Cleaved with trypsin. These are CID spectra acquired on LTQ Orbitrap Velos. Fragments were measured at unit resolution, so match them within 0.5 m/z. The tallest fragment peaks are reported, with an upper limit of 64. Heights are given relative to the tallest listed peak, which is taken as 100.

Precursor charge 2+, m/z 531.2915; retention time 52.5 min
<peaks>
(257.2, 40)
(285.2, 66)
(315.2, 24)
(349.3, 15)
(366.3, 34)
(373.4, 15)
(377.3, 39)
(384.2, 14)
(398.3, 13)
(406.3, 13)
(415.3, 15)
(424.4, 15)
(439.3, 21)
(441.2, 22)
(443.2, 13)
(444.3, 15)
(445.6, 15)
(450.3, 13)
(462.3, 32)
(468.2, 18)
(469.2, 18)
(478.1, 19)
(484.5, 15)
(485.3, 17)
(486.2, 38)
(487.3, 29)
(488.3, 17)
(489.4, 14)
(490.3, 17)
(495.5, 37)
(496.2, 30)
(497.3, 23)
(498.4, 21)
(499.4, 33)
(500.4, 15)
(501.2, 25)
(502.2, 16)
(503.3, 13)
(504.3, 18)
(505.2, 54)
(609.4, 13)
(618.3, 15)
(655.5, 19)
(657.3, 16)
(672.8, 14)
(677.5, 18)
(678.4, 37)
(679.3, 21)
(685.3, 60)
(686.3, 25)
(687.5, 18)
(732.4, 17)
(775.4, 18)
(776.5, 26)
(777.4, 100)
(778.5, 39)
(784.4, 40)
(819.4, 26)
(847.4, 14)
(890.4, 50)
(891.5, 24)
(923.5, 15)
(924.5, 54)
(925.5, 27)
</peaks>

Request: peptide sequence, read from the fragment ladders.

Precursor m/z 531.2915 at 2+ works out to 1060.568 Da neutral mass.

The y series is read from the C-terminus and starts from water plus a proton (19.018):
y(n) 377.3: +358.3 = a stretch of undetermined residues
y(n) 490.3: +113.0 = L/I
y(n) 678.4: +188.1 = a gap consistent with G + M, or S + T
y(n) 777.4: +99.0 = V
y(n) 924.5: +147.1 = F
From the last y ion to the intact peptide (MH+): 137.1 = H

We read the b series from the N-terminus, starting from a proton (1.007):
b2 285.2: +284.2 = a gap consistent with F + H, or H + M(+15.99), or K/Q + R
b3 384.2: +99.0 = V
b4 441.2: +57.0 = G
b6 685.3: +244.1 = a gap consistent with D + E, or F + P, or L/I + M, or M(+15.99) + P
Last b ion to MH+ minus water: 358.3 = a stretch of undetermined residues

Given the precursor mass, the b ion at 441.2 and the y ion at 490.3 break bonds that are 131.1 apart: M

Reading, N- to C-terminus: HFVGML[gap 358.3] (unresolved stretches are given as masses). L stands for leucine or isoleucine, which have the same mass.

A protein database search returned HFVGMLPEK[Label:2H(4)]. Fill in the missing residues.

The gap of 358.3 is PEK[Label:2H(4)], calculated 358.215.
Total: 1060.568 Da calculated, 1060.568 Da from the precursor.

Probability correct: 0.99
Peak annotations: y3 377.3, y4 490.3, y6 678.4, y7 777.4, y8 924.5, b2 285.2, b3 384.2, b4 441.2, b6 685.3, b3-H2O 366.3, a2 257.2, y6 iso1 679.3, b6 iso1 686.3, y7 iso1 778.5, y8 iso1 925.5